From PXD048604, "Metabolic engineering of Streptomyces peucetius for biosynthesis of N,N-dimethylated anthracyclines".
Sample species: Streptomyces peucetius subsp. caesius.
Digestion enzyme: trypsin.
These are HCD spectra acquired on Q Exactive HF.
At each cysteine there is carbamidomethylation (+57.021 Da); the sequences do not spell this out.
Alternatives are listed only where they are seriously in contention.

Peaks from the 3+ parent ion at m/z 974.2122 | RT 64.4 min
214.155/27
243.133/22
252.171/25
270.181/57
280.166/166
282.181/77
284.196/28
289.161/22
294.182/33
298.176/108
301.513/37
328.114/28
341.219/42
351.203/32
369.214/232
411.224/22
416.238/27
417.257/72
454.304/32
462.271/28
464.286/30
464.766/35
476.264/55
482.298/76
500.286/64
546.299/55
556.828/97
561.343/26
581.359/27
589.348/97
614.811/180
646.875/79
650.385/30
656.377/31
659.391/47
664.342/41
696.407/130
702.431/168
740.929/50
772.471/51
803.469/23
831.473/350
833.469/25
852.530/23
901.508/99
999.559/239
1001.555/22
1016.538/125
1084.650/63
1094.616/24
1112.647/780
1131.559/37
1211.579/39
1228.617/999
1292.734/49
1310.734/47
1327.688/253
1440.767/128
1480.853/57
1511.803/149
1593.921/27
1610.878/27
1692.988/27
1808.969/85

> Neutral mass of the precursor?
2919.615 Da, obtained as 3 × (m/z − 1.00728).

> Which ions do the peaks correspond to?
{"289.16": "y2+ +NR", "417.26": "y3+ +K", "546.30": "y4+ +E", "659.39": "y5+ +L", "772.47": "y6+ +L", "901.51": "y7+ +E", "1016.54": "y8+ +D", "1131.56": "y9+ +D", "1228.62": "y10+ +P", "614.81": "y10++", "1327.69": "y11+ +V", "664.34": "y11++", "1440.77": "y12+ +I", "1511.80": "y13+ +A", "1610.88": "y14+ +V", "1808.97": "y16+ +PT", "476.26": "b5+", "589.35": "b6+ +L", "702.43": "b7+ +I", "831.47": "b8+ +E", "416.24": "b8++", "464.77": "b9++ +P", "999.56": "b10+ +A", "500.29": "b10++", "1112.65": "b11+ +L", "556.83": "b11++", "1310.73": "b13+ +PT", "1480.85": "b15+ +VA", "740.93": "b15++", "1593.92": "b16+ +I", "1692.99": "b17+ +V", "1211.58": "y10-NH3+", "1292.73": "b13-H2O+", "646.88": "b13-H2O++", "696.41": "b14-H2O++", "1001.56": "b20-H2O++", "1084.65": "a11+", "243.13": "int. IE", "280.17": "int. PTV-H2O", "282.18": "int. PLA", "284.20": "int. VAI", "298.18": "int. PTV", "328.11": "int. PDD", "369.21": "int. PTVA", "411.22": "int. IEPA", "482.30": "int. PTVAI"}

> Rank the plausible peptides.
HGPLALIEPALPTVAIVPDDELLEKNR - 99%

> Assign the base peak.
Identity of m/z 1228.617: y10+ - the last 10 residues (PDDELLEKNR), charge 1+.

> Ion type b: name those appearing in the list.
b5, b6, b7, b8, b9, b10, b11, b13, b15, b16 and b17.

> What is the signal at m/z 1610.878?
The m/z 1610.878 peak is y14+, meaning the last 14 residues (VAIVPDDELLEKNR), charge 1+.

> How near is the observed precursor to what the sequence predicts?
+2.7 ppm, based on a calculated m/z of 974.2096.